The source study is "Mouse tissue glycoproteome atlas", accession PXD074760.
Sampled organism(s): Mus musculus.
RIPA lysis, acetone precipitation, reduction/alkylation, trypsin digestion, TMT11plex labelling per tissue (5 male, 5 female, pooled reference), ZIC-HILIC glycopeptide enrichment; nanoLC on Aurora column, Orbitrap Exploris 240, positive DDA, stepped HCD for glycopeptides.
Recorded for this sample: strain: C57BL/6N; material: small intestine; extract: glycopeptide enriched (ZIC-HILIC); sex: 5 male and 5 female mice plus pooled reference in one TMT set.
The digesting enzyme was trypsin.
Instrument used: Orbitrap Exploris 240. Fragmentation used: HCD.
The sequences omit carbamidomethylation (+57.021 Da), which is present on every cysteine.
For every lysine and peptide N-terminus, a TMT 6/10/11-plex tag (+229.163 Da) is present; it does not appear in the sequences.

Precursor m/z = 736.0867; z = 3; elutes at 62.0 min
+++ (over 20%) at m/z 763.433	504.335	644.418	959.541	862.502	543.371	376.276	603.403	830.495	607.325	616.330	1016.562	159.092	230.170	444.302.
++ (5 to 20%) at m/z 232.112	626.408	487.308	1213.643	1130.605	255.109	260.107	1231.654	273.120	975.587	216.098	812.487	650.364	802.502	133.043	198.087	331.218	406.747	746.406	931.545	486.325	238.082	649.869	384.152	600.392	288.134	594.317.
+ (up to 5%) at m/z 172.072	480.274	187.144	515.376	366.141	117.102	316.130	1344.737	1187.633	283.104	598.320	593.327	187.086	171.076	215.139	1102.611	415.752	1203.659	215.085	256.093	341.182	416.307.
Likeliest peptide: TLVTWEGNTLVCVQK
Match confidence: 99%
Modifications: only the fixed ones | Formula: C93[13C]8H166N22[15N]2O28S | Precursor mass error: +6.8 ppm | Bond coverage: 14 of 14 | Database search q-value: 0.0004
Fragment matches: {"immonium C(cam)": 133.043, "immonium W": 159.092, "int(GN)": 172.072, "int(TL-CO)": 187.144, "int(NT-H2O)": 198.087, "int(TL)": 215.139, "int(NT)": 216.098, "cleaved tag": 230.170, "int(VC-CO)": 232.112, "int(GNT-H2O)": 255.109, "int(VC)": 260.107, "int(GNT)": 273.120, "int(TW)": 288.134, "int(WE)": 316.130, "b1": 331.218, "y1": 376.276, "a2": 416.307, "b2": 444.302, "y2-H2O": 486.325, "y2-NH3": 487.308, "y2": 504.335, "a3": 515.376, "b3": 543.371, "y3": 603.403, "b4-H2O": 626.408, "b4": 644.418, "y4-NH3": 746.406, "y4": 763.433, "a5": 802.502, "b5-H2O": 812.487, "b5": 830.495, "y5": 862.502, "a6": 931.545, "b6": 959.541, "y6": 975.587, "b7": 1016.562, "a8": 1102.611, "b8": 1130.605, "a9": 1203.659, "b9-H2O": 1213.643, "b9": 1231.654, "b10": 1344.737}